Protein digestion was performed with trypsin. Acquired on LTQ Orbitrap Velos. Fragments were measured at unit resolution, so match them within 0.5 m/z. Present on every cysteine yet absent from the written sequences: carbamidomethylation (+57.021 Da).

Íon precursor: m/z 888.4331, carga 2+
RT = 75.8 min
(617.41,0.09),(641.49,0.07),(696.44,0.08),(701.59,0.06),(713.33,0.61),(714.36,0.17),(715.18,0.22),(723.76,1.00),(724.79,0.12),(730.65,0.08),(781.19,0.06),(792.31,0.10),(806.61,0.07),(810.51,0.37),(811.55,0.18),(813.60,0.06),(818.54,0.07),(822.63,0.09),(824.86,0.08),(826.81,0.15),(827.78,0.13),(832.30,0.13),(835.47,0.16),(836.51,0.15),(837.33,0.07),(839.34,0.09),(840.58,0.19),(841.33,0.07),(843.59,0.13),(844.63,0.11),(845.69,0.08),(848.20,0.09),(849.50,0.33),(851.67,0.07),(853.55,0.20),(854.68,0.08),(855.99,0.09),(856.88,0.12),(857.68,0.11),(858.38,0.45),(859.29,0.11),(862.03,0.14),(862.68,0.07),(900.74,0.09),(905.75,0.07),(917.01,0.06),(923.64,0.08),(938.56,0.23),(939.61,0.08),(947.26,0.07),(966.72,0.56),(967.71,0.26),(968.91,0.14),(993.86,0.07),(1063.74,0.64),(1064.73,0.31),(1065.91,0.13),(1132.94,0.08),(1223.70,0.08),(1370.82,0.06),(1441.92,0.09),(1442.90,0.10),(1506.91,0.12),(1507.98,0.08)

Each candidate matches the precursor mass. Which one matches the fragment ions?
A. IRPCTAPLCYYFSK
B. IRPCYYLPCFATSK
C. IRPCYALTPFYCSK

Answer: B, IRPCYYLPCFATSK. Matches among the b and y ions: 2 for A, 11 for B and 2 for C.

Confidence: 0.99
Matched peaks:
m/z 713.33: y6
m/z 714.36: y6+i
m/z 810.51: y7
m/z 811.55: y7+i
m/z 832.30: y13^2
m/z 835.47: b6-H2O
m/z 853.55: b6
m/z 854.68: b6+i
m/z 905.75: y8-H2O
m/z 923.64: y8
m/z 966.72: b7
m/z 967.71: b7+i
m/z 1063.74: b8
m/z 1064.73: b8+i
m/z 1223.70: b9
m/z 1370.82: b10
m/z 1441.92: b11
m/z 1442.90: b11+i
m/z 1506.91: y12
m/z 1507.98: y12+i